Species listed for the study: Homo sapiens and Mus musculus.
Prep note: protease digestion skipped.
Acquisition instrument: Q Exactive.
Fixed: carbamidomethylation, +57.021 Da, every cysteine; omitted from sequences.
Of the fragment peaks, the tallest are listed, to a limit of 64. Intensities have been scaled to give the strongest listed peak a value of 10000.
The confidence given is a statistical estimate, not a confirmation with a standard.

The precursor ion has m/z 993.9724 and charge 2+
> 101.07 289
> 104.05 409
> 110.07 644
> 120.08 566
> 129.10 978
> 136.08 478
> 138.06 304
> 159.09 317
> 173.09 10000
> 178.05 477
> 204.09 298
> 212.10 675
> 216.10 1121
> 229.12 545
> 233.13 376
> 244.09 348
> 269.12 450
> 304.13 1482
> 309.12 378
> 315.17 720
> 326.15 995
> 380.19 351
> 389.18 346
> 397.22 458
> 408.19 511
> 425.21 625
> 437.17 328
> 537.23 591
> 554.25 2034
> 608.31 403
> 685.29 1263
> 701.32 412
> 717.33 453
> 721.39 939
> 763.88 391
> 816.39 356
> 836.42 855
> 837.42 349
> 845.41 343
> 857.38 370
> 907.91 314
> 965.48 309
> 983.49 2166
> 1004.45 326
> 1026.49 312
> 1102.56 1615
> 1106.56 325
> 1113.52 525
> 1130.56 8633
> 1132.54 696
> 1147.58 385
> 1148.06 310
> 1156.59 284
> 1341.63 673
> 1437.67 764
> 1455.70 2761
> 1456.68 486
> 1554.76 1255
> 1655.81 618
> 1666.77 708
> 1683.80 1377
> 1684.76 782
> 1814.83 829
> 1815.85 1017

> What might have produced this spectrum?
SQVVGHLDFFPNGGVEMPG (99%)

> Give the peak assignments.
101.07: imm. Q, 104.05: imm. M, 110.07: imm. H, 120.08: imm. F, 173.09: y2, 212.10: int PN, 216.10: b2, 229.12: int LD, 269.12: int PNG, 304.13: y3, 315.17: b3, 326.15: int PNGG, 425.21: int PNGGV, 554.25: int PNGGVE, 608.31: b6, 721.39: b7, 836.42: b8, 857.38: y9, 965.48: b9-H2O, 983.49: b9, 1004.45: y10, 1102.56: a10, 1113.52: b10-NH3, 1130.56: b10, 1437.67: b14-H2O, 1455.70: b14, 1554.76: b15, 1655.81: a16, 1666.77: b16-NH3, 1683.80: b16, 1814.83: b17, 1815.85: b17 isotope

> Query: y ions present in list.
y2, y3, y9 and y10.

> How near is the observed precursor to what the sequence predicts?
The error is -0.2 ppm, given a calculated m/z of 993.9725.

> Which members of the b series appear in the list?
b2, b3, b6, b7, b8, b9, b10, b14, b15, b16 and b17.

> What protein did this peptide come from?
Pancreatic triacylglycerol lipase (PNLIP, P16233, Homo sapiens), residues 235 to 253.